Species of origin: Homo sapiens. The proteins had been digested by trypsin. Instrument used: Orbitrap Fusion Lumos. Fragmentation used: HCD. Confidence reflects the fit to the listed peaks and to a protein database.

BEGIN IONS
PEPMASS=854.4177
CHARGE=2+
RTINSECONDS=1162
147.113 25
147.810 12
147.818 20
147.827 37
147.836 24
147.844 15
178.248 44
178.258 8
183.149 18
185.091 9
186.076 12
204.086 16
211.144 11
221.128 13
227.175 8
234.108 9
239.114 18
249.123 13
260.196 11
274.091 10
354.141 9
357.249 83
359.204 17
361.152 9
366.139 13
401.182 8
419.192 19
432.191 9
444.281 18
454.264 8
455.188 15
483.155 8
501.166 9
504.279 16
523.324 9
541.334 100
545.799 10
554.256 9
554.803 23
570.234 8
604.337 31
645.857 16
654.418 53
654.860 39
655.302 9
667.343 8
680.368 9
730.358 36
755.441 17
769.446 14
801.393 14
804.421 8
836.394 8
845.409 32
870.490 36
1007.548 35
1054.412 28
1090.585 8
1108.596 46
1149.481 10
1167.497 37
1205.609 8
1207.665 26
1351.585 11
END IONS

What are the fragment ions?
y(1) +K = 147.113, y(2) +L = 260.196, y(3) +P = 357.249, y(4) +S = 444.281, y(5) +P = 541.334, y(6) +L = 654.418, y(7) +D = 769.446, y(8) +T = 870.490, y(9) +H = 1007.548, y(9)(2+) = 504.279, y(10) +T = 1108.596, y(10)(2+) = 554.803, y(11) +V = 1207.665, y(11)(2+) = 604.337, y(12)(2+) +T = 654.860, y(13)(2+) +C[Trioxidation] = 730.358, b(2) +FT = 249.123, b(4) +C[Trioxidation]T = 501.166, b(9) = 1054.412, b(10) +L = 1167.497, b(12) +PS = 1351.585, y(5)-18 = 523.324, y(10)-18 = 1090.585, y(10)-18(2+) = 545.799, y(12)-18(2+) = 645.857, b(4)-18 = 483.155, b(10)-18 = 1149.481, a(2) = 221.128, precursor-18(2+) = 845.409, LP-28 internal = 183.149, PS internal = 185.091, LP internal = 211.144, TH internal = 239.114, HTD internal = 354.141, THTD internal = 455.188

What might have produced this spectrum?
FTC[Trioxidation]TVTHTDLPSPLK, 0.90

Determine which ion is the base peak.
m/z: 541.334 | Ion: y(5) | Description: the last 5 residues (PSPLK), charge 1+